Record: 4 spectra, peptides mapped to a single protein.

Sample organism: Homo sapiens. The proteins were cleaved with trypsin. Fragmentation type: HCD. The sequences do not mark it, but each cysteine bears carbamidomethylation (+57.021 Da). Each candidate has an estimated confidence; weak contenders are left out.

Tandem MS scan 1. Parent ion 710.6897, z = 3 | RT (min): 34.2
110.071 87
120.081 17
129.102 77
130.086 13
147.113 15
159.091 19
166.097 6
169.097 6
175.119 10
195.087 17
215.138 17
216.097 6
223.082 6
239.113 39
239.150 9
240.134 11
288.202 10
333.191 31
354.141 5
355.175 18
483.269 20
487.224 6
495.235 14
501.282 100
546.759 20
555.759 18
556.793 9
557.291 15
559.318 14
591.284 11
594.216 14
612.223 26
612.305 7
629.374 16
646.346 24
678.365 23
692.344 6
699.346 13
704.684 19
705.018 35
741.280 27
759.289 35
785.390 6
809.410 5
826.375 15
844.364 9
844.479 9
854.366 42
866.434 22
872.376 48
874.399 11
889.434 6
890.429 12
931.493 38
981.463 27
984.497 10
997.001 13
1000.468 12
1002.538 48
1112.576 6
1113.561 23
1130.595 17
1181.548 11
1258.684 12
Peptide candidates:
1. HTDEEFLKQASSQKPAWK (confidence 0.99)
Annotation: 110.071 = imm. H; 120.081 = imm. F; 129.102 = y1-H2O; 130.086 = y1-NH3; 147.113 = y1; 159.091 = imm. W; 169.097 = int(PA); 216.097 = int(SQ); 239.113 = b2; 333.191 = y2; 354.141 = b3; 355.175 = int(PAW); 483.269 = y4-H2O; 501.282 = y4; 555.759 = b9-H2O++; 556.793 = y10-H2O++; 557.291 = y10-NH3++; 591.284 = b10-H2O++; 594.216 = b5-H2O; 612.223 = b5; 629.374 = y5; 704.684 = precursor-H2O+++; 705.018 = precursor-NH3+++; 741.280 = b6-H2O; 759.289 = b6; 854.366 = b7-H2O; 872.376 = b7; 890.429 = b16-H2O++; 931.493 = y8; 997.001 = y17++; 1000.468 = b8; 1002.538 = y9; 1112.576 = y10-H2O; 1113.561 = y10-NH3; 1130.595 = y10; 1181.548 = b10-H2O; 1258.684 = y11

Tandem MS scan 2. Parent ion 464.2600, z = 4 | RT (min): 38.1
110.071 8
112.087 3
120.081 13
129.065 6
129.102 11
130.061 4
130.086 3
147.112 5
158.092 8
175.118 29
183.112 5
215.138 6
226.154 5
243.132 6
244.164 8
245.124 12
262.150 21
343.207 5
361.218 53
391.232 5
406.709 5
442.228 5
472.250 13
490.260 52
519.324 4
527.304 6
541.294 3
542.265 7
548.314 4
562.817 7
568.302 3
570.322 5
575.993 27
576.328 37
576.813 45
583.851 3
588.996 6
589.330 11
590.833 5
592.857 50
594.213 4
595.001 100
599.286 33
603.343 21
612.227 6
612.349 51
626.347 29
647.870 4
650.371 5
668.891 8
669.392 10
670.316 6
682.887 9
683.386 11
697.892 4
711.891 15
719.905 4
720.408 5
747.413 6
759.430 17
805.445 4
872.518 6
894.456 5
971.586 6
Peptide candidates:
1. AGGNVRDGRVLGVLEVSR (confidence 0.99)
Annotation: 112.087 = imm. R-NH3; 129.065 = b2; 158.092 = a3; 175.118 = y1; 215.138 = int(LE-CO); 243.132 = int(LE); 245.124 = y2-NH3; 262.150 = y2; 343.207 = y3-H2O; 361.218 = y3; 442.228 = b9++; 472.250 = y4-H2O; 490.260 = y4; 568.302 = b12-NH3++; 575.993 = y16+++; 576.328 = y16+++ isotope; 576.813 = b12++; 583.851 = y11-H2O++; 592.857 = y11++; 595.001 = y17+++; 603.343 = y5; 626.347 = b13++; 650.371 = y12++; 682.887 = b14++; 683.386 = b14++ isotope; 719.905 = y13-NH3++; 720.408 = y13-NH3++ isotope; 747.413 = b15++; 759.430 = y7; 872.518 = y8; 971.586 = y9

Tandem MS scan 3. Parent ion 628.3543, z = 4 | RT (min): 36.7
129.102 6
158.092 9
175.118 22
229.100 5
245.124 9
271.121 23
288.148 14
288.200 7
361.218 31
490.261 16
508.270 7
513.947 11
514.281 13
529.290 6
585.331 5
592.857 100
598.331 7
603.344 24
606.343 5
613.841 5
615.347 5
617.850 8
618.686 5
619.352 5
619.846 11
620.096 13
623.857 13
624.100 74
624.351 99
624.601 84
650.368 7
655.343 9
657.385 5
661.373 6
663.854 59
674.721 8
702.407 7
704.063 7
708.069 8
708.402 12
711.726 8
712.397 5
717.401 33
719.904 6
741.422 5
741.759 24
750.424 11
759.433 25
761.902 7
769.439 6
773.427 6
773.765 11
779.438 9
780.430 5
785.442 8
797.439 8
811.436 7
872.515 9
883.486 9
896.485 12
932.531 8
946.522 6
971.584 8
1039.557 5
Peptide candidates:
1. MRIQKAGGNVRDGRVLGVLEVSR (confidence 0.99)
Annotation: 158.092 = y1-NH3; 175.118 = y1; 245.124 = y2-NH3; 271.121 = b2-NH3; 288.148 = b2; 361.218 = y3; 490.261 = y4; 513.947 = b14+++; 514.281 = b14+++ isotope; 529.290 = b4; 585.331 = y5-H2O; 592.857 = y11++; 603.344 = y5; 606.343 = b11++; 618.686 = y18+++; 623.857 = precursor-H2O++++; 624.100 = precursor-NH3++++; 624.351 = precursor-NH3++++ isotope; 624.601 = precursor-NH3++++ 2nd isotope; 650.368 = y12++; 655.343 = b12-NH3++; 657.385 = b5; 661.373 = y19+++; 663.854 = b12++; 702.407 = y6; 704.063 = y20+++; 717.401 = b20+++; 719.904 = y13-NH3++; 741.422 = y7-H2O; 741.759 = y21+++; 750.424 = b21+++; 759.433 = y7; 761.902 = b14-NH3++; 769.439 = y14-NH3++; 779.438 = b22+++; 785.442 = b7; 811.436 = b15-NH3++; 872.515 = y8; 883.486 = y17-NH3++; 896.485 = b17-NH3++; 971.584 = y9

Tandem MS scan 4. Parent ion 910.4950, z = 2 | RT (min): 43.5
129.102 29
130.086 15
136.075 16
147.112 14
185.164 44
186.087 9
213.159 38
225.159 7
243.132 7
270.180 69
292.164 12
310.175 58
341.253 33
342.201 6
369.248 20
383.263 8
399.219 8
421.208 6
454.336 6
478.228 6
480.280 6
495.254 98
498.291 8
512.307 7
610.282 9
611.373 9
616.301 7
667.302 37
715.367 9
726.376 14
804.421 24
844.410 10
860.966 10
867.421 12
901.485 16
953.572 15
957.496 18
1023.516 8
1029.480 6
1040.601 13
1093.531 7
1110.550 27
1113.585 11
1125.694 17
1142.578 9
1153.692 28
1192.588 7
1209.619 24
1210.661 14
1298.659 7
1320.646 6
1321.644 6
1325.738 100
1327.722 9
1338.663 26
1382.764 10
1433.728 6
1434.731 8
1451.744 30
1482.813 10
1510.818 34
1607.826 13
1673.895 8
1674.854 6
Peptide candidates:
1. VLGVLEVSRSIGDGQYK (confidence 0.99)
Annotation: 129.102 = y1-H2O; 130.086 = y1-NH3; 136.075 = imm. Y; 147.112 = y1; 185.164 = a2; 186.087 = int(GQ); 213.159 = b2; 243.132 = int(LE); 270.180 = b3; 292.164 = y2-H2O; 310.175 = y2; 341.253 = a4; 342.201 = int(VLE); 369.248 = b4; 383.263 = int(LGVL); 421.208 = y3-NH3; 478.228 = y4-NH3; 495.254 = y4; 610.282 = y5; 611.373 = b6; 667.302 = y6; 726.376 = y13++; 804.421 = y15++; 860.966 = y16++; 867.421 = y8; 901.485 = precursor-H2O++; 953.572 = b9; 1023.516 = y9; 1040.601 = b10; 1093.531 = y10-NH3; 1110.550 = y10; 1125.694 = a11; 1153.692 = b11; 1192.588 = y11-NH3; 1209.619 = y11; 1320.646 = y12-H2O; 1321.644 = y12-NH3; 1325.738 = b13; 1338.663 = y12; 1382.764 = b14; 1433.728 = y13-H2O; 1434.731 = y13-H2O isotope; 1451.744 = y13; 1482.813 = a15; 1510.818 = b15; 1607.826 = y15

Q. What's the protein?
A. Integrin-linked kinase-associated serine/threonine phosphatase 2C (ILKAP, Q9H0C8).

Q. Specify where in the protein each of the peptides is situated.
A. HTDEEFLKQASSQKPAWK (197-214), MRIQKAGGNVRDGRVLGVLEVSR (269-291), AGGNVRDGRVLGVLEVSR (274-291), VLGVLEVSRSIGDGQYK (283-299).

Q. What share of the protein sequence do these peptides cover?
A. Coverage by residue: 49 of 392 (12%).